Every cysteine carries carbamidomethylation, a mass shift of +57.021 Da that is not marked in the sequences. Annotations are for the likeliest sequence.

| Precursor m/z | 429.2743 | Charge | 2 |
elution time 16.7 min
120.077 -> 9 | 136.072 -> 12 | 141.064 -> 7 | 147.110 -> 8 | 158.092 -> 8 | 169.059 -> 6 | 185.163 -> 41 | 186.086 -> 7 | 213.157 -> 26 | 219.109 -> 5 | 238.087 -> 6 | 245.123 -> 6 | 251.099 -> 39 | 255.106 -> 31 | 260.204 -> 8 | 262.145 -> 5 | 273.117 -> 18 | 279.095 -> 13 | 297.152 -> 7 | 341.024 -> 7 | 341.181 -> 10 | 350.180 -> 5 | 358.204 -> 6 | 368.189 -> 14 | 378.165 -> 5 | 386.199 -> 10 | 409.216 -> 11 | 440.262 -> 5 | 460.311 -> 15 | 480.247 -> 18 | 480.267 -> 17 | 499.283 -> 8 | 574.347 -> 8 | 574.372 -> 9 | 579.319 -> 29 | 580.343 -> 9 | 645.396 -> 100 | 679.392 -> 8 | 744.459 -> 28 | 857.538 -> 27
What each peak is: 147.110 y1 | 185.163 a2 | 213.157 b2 | 255.106 internal ANS-18 | 273.117 internal ANS | 386.199 internal ANSL | 460.311 y4 | 574.347 y5 | 580.343 b6-18 | 645.396 y6 | 744.459 y7 | 857.538 precursor
Likeliest peptide: LVANSLIK
Est. probability: 99%
Mods: none
Elemental formula: C39H72N10O11
Calculated mass: 856.5382 Da
Error: -4.8 ppm
Share of listed intensity explained: 52%
Bonds covered: 5 of 7
Precursor neutral mass: 856.534 Da
Order not shown by the fragments: S5-I7

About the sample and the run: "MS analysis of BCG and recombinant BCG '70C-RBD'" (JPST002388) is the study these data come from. Sample conditions: organism: Mycobacterium bovis BCG; medium: Sauton medium; extract: SDS-PAGE gel band, in-gel trypsin digest. Enzyme used for proteolysis: trypsin. Instrument: TripleTOF 5600.